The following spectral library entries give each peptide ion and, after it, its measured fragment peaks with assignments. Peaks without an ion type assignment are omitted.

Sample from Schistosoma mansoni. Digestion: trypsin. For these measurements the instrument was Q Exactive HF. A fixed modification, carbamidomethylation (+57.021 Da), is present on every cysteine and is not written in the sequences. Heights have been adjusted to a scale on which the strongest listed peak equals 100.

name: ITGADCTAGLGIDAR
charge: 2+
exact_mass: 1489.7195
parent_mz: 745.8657
mz_array: [133.042,159.076,175.119,187.144,197.129,215.139,230.113,244.093,246.156,254.149,272.160,286.138,345.139,361.183,458.225,531.288,644.373,701.392,772.429,873.477,1033.507,1148.531,1219.574,1276.594,1377.637]
intensity_array: [3,15,18,27,9,17,12,4,100,27,4,3,25,10,5,42,13,91,97,81,75,73,21,93,21]
ion: ["immonium C(cam)","int. TG","y1","a2","b2-H2O","b2","int. TGA","int. GAD","y2","b3-H2O","b3","int. GID","int. TGAD","y3","b5","y5","y6","y7","y8","y9","y10","y11","y12","y13","y14"]
Estimated confidence: 0.99

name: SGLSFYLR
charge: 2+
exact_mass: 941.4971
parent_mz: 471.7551
mz_array: [86.097,117.066,120.081,136.075,143.118,145.060,171.112,175.118,201.123,235.107,271.177,288.202,434.241,451.268,598.334,685.365]
intensity_array: [100,3,13,7,12,3,2,12,2,2,2,2,2,3,14,59]
ion: ["immonium L/I","a2","immonium F","immonium Y","int. GL-CO","b2","int. GL","y1","int. LS","int. SF","y2-NH3","y2","y3-NH3","y3","y4","y5"]
Estimated confidence: 0.99

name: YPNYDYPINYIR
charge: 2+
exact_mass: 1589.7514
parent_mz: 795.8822
mz_array: [136.075,175.118,184.108,212.103,233.128,250.118,261.123,278.113,325.187,347.170,358.140,375.165,393.140,451.264,490.191,548.282,565.309,601.334,625.261,636.228,653.256,678.391,758.420,775.444,921.486,938.507,1053.534,1216.597,1313.624,1330.638,1427.702]
intensity_array: [26,12,2,23,11,6,8,4,2,4,5,11,4,2,14,2,5,2,3,3,6,3,5,100,4,91,43,44,5,56,6]
ion: ["immonium Y","y1","int. PN-CO","int. PN","a2","int. NY-CO","b2","int. NY","int. PIN","a3","b3-NH3","b3","int. NYD","y3","int. PNYD","y4-NH3","y4","int. PINYI","a5","b5-NH3","b5","y5","y6-NH3","y6","y7-NH3","y7","y8","y9","y10-NH3","y10","y11"]
Estimated confidence: 0.99

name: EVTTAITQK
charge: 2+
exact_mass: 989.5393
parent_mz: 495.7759
mz_array: [72.081,74.060,84.045,84.081,86.097,101.071,102.055,129.102,130.086,147.112,175.107,185.092,197.128,201.123,203.101,211.107,215.139,230.113,256.128,257.160,258.144,274.139,275.171,312.155,376.218,387.224,471.295,489.302,560.339,644.362,661.385,762.434]
intensity_array: [21,45,17,28,44,8,19,30,19,23,11,17,10,100,7,16,24,12,8,13,20,5,12,19,65,7,4,45,81,5,53,84]
ion: ["immonium V","immonium T","immonium E-H2O","immonium K-NH3","immonium L/I","immonium Q","a1","y1-H2O","y1-NH3","y1","int. TT-CO","int. TT-H2O","int. IT-H2O","a2","int. TT","b2-H2O","int. IT","int. TQ","int. TTA-H2O","y2-H2O","y2-NH3","int. TTA","y2","b3-H2O","y3","int. TTAI","y4-H2O","y4","y5","y6-NH3","y6","y7"]
Estimated confidence: 0.99

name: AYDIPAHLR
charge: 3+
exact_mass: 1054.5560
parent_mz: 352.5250
mz_array: [86.097,110.071,136.075,141.102,169.097,175.119,207.113,235.108,251.102,251.150,279.097,288.203,297.179,306.157,322.187,408.234,419.240,425.261,496.298,576.326,593.351,706.430,821.458]
intensity_array: [56,9,77,8,5,15,30,5,2,2,7,7,10,4,2,3,2,18,28,7,100,3,2]
ion: ["immonium L/I","immonium H","immonium Y","int. PA-CO","int. PA","y1","a2","b2","int. YD-CO","int. HL","int. YD","y2","y5^2","int. PAH","int. AHL","y3-NH3","int. IPAH","y3","y4","y5-NH3","y5","y6","y7"]
Estimated confidence: 0.99